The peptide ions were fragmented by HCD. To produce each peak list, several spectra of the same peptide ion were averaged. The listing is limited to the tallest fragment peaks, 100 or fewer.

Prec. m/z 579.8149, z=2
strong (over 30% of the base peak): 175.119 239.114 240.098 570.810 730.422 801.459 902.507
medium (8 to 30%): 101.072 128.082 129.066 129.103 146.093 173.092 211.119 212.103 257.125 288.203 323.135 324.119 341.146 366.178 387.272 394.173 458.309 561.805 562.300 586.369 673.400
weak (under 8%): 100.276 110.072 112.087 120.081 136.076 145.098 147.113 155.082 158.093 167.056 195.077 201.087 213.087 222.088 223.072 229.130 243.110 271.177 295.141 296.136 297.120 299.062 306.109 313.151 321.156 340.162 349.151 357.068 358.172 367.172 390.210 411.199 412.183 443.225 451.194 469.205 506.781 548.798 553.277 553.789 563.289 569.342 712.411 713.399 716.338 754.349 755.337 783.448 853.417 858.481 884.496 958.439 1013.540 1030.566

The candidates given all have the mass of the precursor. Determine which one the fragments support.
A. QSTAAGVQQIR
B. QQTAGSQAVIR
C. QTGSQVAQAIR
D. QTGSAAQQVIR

B. The counts of b and y ions that match are 3 for A, 12 for B, 3 for C and 4 for D.

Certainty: 0.99
Identified fragments: 175.119 is y1, 288.203 is y2, 387.272 is y3, 458.309 is y4, 586.369 is y5, 673.400 is y6, 730.422 is y7, 801.459 is y8, 902.507 is y9, 1030.566 is y10, 257.125 is b2, 358.172 is b3, 158.093 is y1-NH3, 271.177 is y2-NH3, 569.342 is y5-NH3, 712.411 is y7-H2O, 713.399 is y7-NH3, 783.448 is y8-H2O, 884.496 is y9-H2O, 1013.540 is y10-NH3, 506.781 is y10-H2O^2+, 239.114 is b2-H2O, 240.098 is b2-NH3, 340.162 is b3-H2O, 341.146 is b3-NH3, 411.199 is b4-H2O, 412.183 is b4-NH3, 469.205 is b5-NH3, 754.349 is b8-H2O, 755.337 is b8-NH3, 853.417 is b9-H2O, 101.072 is a1, 229.130 is a2, 570.810 is p-H2O^2+, 129.066 is AG internal, 145.098 is TA-CO internal, 155.082 is TA-H2O internal, 173.092 is TA internal, 112.087 is imm R-NH3